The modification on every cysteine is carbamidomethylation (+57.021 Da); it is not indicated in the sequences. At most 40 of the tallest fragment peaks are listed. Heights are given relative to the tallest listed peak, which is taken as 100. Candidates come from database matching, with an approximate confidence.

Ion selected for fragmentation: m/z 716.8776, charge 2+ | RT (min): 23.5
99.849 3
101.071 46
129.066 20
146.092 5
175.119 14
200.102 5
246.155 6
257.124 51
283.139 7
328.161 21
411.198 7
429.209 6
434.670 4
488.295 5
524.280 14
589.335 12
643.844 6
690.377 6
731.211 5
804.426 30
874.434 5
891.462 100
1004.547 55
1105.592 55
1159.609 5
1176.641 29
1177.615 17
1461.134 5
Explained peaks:
y1+ 175.119
y2+ 246.155
y3+ 488.295
y4+ 589.335
y6+ 804.426
y7+ 891.462
y8+ 1004.547
y9+ 1105.592
y10+ 1176.641
b2+ 129.066
b3+ 257.124
b4+ 328.161
b5+ 429.209
y7-NH3+ 874.434
y10-NH3+ 1159.609
y11-H2O++ 643.844
b5-H2O+ 411.198
b6-H2O+ 524.280
a2+ 101.071
int. AQ 200.102
Leading candidate: GAQATLSNTTK(+114.04)AR
Probability: 0.99
Explained intensity: 90%
Bonds covered: 10 of 12
Taxon: Mus musculus
Residues the ladder does not order: G1-A2, N8-T9

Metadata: The sample was obtained from Mus musculus. Conditions of this sample: material: macrophages; treatment: vehicle (PBS); extract: K-ε-GG ubiquitin remnant peptide enrichment. enzyme=trypsin. Spectra from Q Exactive, fragmentation method HCD.